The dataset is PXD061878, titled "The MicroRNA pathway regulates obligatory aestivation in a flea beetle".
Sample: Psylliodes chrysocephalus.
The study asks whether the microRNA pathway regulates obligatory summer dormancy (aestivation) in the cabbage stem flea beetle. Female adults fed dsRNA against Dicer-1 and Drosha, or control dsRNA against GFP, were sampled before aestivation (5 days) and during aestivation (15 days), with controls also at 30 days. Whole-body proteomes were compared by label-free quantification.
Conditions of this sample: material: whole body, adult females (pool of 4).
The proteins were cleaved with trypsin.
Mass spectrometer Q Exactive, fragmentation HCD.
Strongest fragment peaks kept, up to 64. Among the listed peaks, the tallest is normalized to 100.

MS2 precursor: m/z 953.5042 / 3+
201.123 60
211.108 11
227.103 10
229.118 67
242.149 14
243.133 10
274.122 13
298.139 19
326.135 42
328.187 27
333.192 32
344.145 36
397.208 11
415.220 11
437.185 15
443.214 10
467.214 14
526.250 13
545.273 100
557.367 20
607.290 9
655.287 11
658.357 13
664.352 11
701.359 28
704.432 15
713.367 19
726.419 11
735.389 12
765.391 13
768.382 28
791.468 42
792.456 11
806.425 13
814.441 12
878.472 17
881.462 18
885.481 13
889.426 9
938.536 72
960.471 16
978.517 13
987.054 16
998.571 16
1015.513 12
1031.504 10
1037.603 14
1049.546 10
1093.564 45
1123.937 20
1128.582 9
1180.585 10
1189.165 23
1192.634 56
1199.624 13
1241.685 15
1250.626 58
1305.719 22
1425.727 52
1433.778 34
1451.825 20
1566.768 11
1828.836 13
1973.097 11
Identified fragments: [(545.27, "y4"), (1192.63, "b13"), (1425.73, "y12"), (1093.56, "b12"), (1433.78, "b15"), (333.19, "y2"), (1305.72, "b14"), (298.14, "internal PEA"), (713.37, "y12++"), (878.47, "b9"), (765.39, "b8"), (526.25, "internal PEALD"), (658.36, "y5"), (1199.62, "y10"), (1015.51, "y8")]
Best match: ASEIGGHILSGAVIQPEALDELIPDWK - 0.90
PTMs: none; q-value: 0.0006